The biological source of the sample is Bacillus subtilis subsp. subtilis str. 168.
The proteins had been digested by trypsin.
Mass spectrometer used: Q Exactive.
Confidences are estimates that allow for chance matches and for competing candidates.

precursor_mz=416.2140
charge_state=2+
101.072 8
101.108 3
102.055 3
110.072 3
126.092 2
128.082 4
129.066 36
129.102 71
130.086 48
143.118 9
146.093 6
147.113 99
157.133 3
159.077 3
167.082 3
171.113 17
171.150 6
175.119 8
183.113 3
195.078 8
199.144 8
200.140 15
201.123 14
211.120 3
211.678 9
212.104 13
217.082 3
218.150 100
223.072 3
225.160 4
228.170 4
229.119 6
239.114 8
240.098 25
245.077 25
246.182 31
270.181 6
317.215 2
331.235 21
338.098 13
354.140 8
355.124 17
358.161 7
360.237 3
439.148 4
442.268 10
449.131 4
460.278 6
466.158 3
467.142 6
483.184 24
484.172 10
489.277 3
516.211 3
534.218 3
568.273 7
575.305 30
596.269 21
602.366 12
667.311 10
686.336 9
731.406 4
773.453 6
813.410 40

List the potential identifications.
QQDEIAK - 99%

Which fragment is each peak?
m/z 147.113: y1
m/z 218.150: y2
m/z 331.235: y3
m/z 460.278: y4
m/z 575.305: y5
m/z 129.102: y1-H2O
m/z 130.086: y1-NH3
m/z 200.140: y2-H2O
m/z 201.123: y2-NH3
m/z 442.268: y4-H2O
m/z 686.336: y6-NH3
m/z 239.114: b2-H2O
m/z 240.098: b2-NH3
m/z 354.140: b3-H2O
m/z 355.124: b3-NH3
m/z 483.184: b4-H2O
m/z 484.172: b4-NH3
m/z 596.269: b5-H2O
m/z 667.311: b6-H2O
m/z 101.072: a1
m/z 217.082: internal-DE-CO
m/z 245.077: internal-DE
m/z 358.161: internal-DEI
m/z 101.108: immonium K
m/z 102.055: immonium E

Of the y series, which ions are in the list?
y1, y2, y3, y4 and y5.

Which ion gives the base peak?
It is y2 at m/z 218.150: the last 2 residues (AK), charge 1+.

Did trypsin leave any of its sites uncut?
Zero missed sites.